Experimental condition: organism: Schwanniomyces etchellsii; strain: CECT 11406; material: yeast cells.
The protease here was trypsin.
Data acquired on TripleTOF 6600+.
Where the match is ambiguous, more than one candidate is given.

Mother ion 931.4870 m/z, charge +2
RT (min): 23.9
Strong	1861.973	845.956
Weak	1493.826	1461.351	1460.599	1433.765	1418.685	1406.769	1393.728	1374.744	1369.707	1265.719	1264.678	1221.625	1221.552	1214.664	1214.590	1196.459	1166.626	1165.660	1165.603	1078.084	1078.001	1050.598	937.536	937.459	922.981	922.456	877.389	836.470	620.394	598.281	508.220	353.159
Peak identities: 620.394 -> y5; 836.470 -> y7; 1050.598 -> y9; 1165.603 -> y10; 1264.678 -> y11; 1393.728 -> y12; 845.956 -> y15++; 598.281 -> b6; 922.981 -> p-NH3++; 1861.973 -> p
Best match: GNPTVEVDLTTDKGLFR - strong
PTMs: none; Error: +0.7 ppm; Matched intensity: 71%